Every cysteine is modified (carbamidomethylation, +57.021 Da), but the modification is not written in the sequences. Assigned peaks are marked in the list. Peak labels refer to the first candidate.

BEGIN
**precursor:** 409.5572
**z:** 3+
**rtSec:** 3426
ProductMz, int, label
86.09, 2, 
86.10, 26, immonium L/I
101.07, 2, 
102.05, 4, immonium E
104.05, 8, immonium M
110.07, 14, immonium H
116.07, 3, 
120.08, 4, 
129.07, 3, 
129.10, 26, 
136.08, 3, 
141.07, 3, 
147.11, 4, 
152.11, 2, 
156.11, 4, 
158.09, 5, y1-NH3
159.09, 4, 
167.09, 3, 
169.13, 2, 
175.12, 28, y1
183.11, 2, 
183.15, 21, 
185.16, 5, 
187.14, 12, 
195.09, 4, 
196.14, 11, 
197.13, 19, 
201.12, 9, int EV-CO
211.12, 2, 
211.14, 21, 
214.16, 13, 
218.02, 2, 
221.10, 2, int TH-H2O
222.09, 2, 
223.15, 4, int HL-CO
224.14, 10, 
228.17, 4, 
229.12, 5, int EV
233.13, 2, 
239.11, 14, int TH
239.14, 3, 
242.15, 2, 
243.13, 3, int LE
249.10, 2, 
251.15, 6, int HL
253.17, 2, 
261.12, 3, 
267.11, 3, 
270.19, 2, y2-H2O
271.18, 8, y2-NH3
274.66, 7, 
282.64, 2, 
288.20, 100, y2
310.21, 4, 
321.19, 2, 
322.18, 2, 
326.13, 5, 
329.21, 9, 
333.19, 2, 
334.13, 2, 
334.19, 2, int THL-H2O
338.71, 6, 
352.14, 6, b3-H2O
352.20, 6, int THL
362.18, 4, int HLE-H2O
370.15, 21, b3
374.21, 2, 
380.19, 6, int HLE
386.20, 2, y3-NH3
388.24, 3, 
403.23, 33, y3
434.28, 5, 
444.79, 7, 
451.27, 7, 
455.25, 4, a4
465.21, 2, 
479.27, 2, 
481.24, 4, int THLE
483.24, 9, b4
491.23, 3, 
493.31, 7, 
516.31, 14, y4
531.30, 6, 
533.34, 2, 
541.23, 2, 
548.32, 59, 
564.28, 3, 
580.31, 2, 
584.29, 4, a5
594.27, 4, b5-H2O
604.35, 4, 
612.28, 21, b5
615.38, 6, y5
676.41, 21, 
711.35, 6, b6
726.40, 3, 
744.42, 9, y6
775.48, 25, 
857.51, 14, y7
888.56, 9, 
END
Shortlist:
#1 MTHLEVIDIR	very strong
Modified residues: none
Monoisotopic mass: 1225.6489 Da
Error: +0.7 ppm
Backbone bonds with an ion: 7 of 9
Taxon: Toxoplasma gondii
Precursor neutral mass: 1225.650 Da
Residues the ladder does not order: M1-H3

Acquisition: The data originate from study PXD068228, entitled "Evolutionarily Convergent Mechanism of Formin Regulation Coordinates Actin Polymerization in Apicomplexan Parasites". Species: Toxoplasma gondii ME49. Experimental condition: strain: ME49; extract: in-gel tryptic digest. The protease here was trypsin. The mass spectrometer was Orbitrap Eclipse.